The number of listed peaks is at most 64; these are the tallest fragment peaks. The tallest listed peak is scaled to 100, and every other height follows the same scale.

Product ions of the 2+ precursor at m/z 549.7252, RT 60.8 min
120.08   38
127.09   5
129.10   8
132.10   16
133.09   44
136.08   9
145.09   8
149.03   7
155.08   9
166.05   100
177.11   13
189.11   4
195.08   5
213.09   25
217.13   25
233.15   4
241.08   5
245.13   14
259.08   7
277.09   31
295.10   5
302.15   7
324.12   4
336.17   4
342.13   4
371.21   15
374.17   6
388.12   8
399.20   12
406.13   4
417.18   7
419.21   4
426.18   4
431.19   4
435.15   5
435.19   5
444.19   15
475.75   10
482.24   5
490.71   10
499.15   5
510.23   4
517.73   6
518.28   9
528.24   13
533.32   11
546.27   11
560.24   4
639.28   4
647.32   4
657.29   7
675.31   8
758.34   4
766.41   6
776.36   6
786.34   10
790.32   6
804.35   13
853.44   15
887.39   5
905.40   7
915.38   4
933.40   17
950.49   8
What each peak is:
166.05	y1
295.10	y2
245.13	b2
302.15	b3
399.20	b4
546.27	b5
675.31	b6
804.35	b7
933.40	b8
277.09	y2-18
406.13	y3-18
790.32	y7-64
915.38	b8-18
217.13	a2
371.21	a4
518.28	a5
647.32	a6
776.36	a7
905.40	a8
517.73	parent-64^2+
127.09	int(PG-28)
155.08	int(PG)
374.17	int(PFE)
431.19	int(GPFE)
528.24	int(PGPFE)
120.08	imm F
Putative IDs:
#1 FPGPFEEEM[+15.9949] 98%
Theoretical neutral mass: 1097.4376 Da | Bonds covered: 7 of 8 | Precursor neutral mass: 1097.436 Da | Residues whose order the peaks leave open: F1-P2

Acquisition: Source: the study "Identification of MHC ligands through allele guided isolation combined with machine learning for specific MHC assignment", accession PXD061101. The sample under study is from Homo sapiens. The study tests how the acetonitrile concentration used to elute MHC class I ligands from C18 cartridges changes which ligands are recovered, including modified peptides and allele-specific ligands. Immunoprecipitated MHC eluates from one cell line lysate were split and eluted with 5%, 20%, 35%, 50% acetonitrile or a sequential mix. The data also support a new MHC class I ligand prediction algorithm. Conditions of this sample: strain: LP-1; material: cell line MHC class I immunopeptides; extract: 35% acetonitrile C18 elution. Peptides analyzed as is, no protease digest. Recorded with HCD fragmentation (instrument: Q Exactive).